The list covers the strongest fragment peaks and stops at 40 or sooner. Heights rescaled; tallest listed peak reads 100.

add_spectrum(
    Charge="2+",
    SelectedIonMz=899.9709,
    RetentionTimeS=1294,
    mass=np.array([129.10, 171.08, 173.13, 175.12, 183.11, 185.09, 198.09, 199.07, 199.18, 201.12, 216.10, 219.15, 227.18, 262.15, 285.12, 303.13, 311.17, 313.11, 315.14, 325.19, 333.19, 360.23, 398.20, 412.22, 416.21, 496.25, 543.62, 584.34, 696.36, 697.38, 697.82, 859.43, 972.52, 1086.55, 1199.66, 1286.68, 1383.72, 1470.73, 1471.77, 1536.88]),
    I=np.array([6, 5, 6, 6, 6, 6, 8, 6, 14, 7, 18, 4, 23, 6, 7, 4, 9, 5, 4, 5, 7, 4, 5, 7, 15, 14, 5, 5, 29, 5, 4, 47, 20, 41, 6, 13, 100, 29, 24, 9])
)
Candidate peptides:
- LSQSPSLNLYSLYASR (prob. 0.99)
Mods: none | Theoretical neutral mass: 1797.9261 Da | Mass error: +0.6 ppm | Explained intensity: 71% | Bond coverage: 11 of 15 | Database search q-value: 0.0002
Fragment ions: 173.13 [a2], 175.12 [y1], 183.11 [b2-H2O], 185.09 [internal SP], 198.09 [internal SQ-H2O], 201.12 [b2], 216.10 [internal SQ], 262.15 [y2], 285.12 [internal SQS-H2O], 303.13 [internal SQS], 311.17 [b3-H2O], 333.19 [y3], 398.20 [b4-H2O], 412.22 [internal PSLN], 416.21 [b4], 496.25 [y4], 696.36 [y6], 697.38 [y6 isotope], 859.43 [y7], 972.52 [y8], 1086.55 [y9], 1286.68 [y11], 1383.72 [y12]

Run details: Sample conditions: organism: Helicobacter pylori. Protease used: trypsin.